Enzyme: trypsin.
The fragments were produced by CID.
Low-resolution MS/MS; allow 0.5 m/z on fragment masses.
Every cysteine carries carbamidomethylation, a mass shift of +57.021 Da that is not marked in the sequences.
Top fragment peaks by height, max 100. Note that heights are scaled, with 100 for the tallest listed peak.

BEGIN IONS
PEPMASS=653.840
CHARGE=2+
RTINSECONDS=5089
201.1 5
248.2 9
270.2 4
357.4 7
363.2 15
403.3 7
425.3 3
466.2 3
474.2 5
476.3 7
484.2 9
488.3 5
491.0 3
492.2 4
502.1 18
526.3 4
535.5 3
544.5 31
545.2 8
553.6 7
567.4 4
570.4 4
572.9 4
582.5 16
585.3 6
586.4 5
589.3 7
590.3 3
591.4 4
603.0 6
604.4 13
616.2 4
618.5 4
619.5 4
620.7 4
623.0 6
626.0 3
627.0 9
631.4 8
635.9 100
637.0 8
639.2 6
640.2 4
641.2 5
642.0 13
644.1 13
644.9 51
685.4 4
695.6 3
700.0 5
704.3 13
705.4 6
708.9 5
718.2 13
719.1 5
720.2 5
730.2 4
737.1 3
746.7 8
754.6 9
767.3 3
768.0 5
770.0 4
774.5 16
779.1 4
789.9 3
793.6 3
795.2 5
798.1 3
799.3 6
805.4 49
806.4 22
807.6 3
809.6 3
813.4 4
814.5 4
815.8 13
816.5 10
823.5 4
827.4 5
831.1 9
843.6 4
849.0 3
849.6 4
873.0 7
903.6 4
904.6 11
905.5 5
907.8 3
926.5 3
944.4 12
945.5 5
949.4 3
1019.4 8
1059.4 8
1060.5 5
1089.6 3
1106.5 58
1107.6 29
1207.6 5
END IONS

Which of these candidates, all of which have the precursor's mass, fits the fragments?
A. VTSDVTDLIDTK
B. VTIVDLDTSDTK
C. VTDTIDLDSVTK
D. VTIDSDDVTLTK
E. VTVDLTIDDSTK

A, peptide VTSDVTDLIDTK.

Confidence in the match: very strong, 99%
Ions assigned:
m/z 201.1: b2
m/z 248.2: y2
m/z 270.2: b3-H2O
m/z 363.2: y3
m/z 474.2: a5
m/z 476.3: y4
m/z 484.2: b5-H2O
m/z 502.1: b5
m/z 585.3: b6-H2O
m/z 589.3: y5
m/z 590.3: y5 iso1
m/z 604.4: y11(2+)
m/z 644.9: p-H2O(2+)
m/z 704.3: y6
m/z 705.4: y6 iso1
m/z 718.2: b7
m/z 719.1: b7 iso1
m/z 805.4: y7
m/z 806.4: y7 iso1
m/z 813.4: b8-H2O
m/z 904.6: y8
m/z 905.5: y8 iso1
m/z 944.4: b9
m/z 945.5: b9 iso1
m/z 1019.4: y9
m/z 1059.4: b10
m/z 1060.5: b10 iso1
m/z 1106.5: y10
m/z 1107.6: y10 iso1
m/z 1207.6: y11